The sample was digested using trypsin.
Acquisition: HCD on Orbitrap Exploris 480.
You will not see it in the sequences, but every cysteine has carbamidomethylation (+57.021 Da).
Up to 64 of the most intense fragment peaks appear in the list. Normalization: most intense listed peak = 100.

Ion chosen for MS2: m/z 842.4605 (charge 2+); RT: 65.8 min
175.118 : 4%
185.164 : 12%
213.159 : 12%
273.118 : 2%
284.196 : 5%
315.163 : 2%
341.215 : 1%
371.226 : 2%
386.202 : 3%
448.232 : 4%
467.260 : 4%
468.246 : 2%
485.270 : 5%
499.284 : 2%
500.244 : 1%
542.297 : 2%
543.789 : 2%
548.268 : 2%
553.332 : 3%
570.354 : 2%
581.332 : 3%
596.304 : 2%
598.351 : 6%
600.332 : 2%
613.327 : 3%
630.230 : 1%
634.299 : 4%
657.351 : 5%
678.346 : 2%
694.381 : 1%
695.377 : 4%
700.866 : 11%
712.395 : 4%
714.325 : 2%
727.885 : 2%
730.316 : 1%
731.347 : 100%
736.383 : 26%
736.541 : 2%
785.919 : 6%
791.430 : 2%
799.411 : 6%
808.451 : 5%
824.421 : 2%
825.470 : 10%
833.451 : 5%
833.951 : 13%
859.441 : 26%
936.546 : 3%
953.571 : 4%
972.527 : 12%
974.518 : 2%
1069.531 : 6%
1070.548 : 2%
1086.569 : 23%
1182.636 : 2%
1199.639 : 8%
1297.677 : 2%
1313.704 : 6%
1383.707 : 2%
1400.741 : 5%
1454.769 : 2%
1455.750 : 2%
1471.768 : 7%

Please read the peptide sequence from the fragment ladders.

The precursor m/z of 842.4605 at charge 2+ translates to a neutral mass of 1682.906 Da.

y series, read from the C-terminus, starting from water plus a proton (19.018):
y1 175.118: +156.100 = R
y3 448.232: +273.114 = a gap that could be C(+57.02) + L/I, or S + W
y? 634.299: +186.067 = a gap that could be W, or A + D, or E + G
y? 731.347: +97.048 = P
y? 859.441: +128.094 = K
y? 972.527: +113.086 = L/I
y? 1086.569: +114.042 = N
y? 1199.639: +113.070 = L/I
y? 1471.768: +272.129 = a stretch that the mass alone does not identify
Final y -> MH+: 212.15 = a gap that could be L/I + V

b series, read from the N-terminus, beginning at a proton (1.007):
b2 213.159: +212.152 = a gap that could be L/I + V
b3 284.196: +71.037 = A
b4 371.226: +87.030 = S
b5 485.270: +114.044 = N
b6 598.351: +113.081 = L/I
b7 712.395: +114.044 = N
b8 825.470: +113.075 = L/I
b9 953.571: +128.101 = K

That gives [212.152 Da]ASNLNLKP[186.067 Da][273.114 Da]R; these steps do not settle the rest. I and L are not distinguished.

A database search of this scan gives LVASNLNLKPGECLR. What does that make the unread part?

Gap 212.152 -> LV (212.152)
Gap 186.067 -> GE (186.064)
Gap 273.114 -> C(cam)L (273.115)
The peptide's calculated mass is 1682.914 Da.

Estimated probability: 99%
Peak assignments: 731.347 is y6, 736.383 is y13++, 859.441 is y7, 1086.569 is y9, 833.951 is p-NH3++, 185.164 is a2, 213.159 is b2, 972.527 is y8, 700.866 is y12++, 825.470 is b8, 1199.639 is y10, 1471.768 is y13, 1313.704 is y11, 598.351 is b6, 1069.531 is y9-NH3, 785.919 is y14++, 485.270 is b5, 657.351 is y11++, 284.196 is b3, 808.451 is b8-NH3, 1400.741 is y12, 833.451 is p-H2O++, 712.395 is b7, 695.377 is b7-NH3, 175.118 is y1, 634.299 is y5, 467.260 is b5-H2O, 448.232 is y3, 953.571 is b9, 386.202 is internal-ASNL, 581.332 is b6-NH3, 936.546 is b9-NH3, 570.354 is a6, 600.332 is y10++, 468.246 is b5-NH3, 273.118 is internal-ASN, 1383.707 is y12-NH3, 714.325 is y6-NH3, 1182.636 is y10-NH3, 371.226 is b4, 543.789 is y9++, 315.163 is internal-SNL, 341.215 is internal-LNL, 694.381 is b7-H2O